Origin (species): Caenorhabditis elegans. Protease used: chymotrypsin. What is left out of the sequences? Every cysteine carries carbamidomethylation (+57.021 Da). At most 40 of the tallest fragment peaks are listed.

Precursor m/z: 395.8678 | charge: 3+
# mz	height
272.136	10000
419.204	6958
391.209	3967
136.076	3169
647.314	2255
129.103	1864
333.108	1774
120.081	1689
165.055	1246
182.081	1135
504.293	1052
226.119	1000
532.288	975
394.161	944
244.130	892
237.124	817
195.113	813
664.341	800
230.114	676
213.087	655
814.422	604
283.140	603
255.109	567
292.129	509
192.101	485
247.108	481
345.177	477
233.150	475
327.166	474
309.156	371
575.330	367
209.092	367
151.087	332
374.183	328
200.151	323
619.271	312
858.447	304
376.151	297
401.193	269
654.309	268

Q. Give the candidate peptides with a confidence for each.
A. RDFLDKTQY [99%]

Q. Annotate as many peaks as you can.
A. 272.136 [b2], 419.204 [b3], 391.209 [a3], 136.076 [immonium Y], 647.314 [b5], 120.081 [immonium F], 182.081 [y1], 504.293 [a4], 532.288 [b4], 394.161 [y3-NH3], 244.130 [internal DK], 230.114 [internal TQ], 255.109 [b2-NH3], 292.129 [y2-H2O], 345.177 [internal DKT], 327.166 [internal DKT-H2O], 858.447 [b7-H2O], 401.193 [b3-H2O], 654.309 [y5]